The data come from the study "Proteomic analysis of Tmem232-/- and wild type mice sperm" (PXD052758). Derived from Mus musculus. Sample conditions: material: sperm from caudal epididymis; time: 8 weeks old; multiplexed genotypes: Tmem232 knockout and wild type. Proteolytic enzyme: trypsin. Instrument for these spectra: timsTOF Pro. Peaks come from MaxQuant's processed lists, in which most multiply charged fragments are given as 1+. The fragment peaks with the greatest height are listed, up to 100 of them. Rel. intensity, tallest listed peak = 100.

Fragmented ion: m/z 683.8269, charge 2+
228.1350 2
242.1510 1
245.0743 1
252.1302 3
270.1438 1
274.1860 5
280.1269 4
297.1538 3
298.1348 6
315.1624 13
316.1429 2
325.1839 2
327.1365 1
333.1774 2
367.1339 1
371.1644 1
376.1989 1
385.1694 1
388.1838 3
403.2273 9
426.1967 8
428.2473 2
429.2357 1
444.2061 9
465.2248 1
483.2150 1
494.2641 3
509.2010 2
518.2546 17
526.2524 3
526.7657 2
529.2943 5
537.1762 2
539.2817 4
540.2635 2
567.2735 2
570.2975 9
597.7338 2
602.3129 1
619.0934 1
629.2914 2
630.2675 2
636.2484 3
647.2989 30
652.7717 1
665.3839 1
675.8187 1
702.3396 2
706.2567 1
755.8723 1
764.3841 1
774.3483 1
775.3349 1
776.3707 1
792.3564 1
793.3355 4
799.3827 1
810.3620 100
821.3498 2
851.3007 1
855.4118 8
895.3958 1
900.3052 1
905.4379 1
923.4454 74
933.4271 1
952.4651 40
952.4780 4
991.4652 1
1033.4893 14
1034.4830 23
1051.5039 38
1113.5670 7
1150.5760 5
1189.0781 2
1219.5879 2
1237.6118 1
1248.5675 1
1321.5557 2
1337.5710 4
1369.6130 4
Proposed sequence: ESVQLYEDEVR (confidence 0.99)
Theoretical neutral mass: 1365.6412 Da | Error: -1.4 ppm | Share of listed intensity explained: 69% | Backbone bonds with an ion: 9 of 10 | Taxon: Mus musculus | Observed mass: 1365.639 Da
Peaks accounted for:
- 810.3620: y6
- 923.4454: y7
- 1051.5039: y8
- 647.2989: y5
- 1034.4830: y8-NH3
- 518.2546: y4
- 1033.4893: y8-H2O
- 444.2061: b4
- 403.2273: y3
- 426.1967: b4-H2O
- 298.1348: b3-H2O
- 1150.5760: y9
- 274.1860: y2
- 539.2817: b5-H2O
- 793.3355: y6-NH3
- 526.2524: y8++
- 428.2473: int SVQL
- 1219.5879: y10-H2O
- 629.2914: y5-H2O
- 540.2635: b5-NH3
- 567.2735: y9-NH3++
- 630.2675: y5-NH3
- 228.1350: int VQ
- 702.3396: b6-H2O
- 242.1510: int QL
- 905.4379: y7-H2O
- 1237.6118: y10
- 245.0743: int ED
- 792.3564: y6-H2O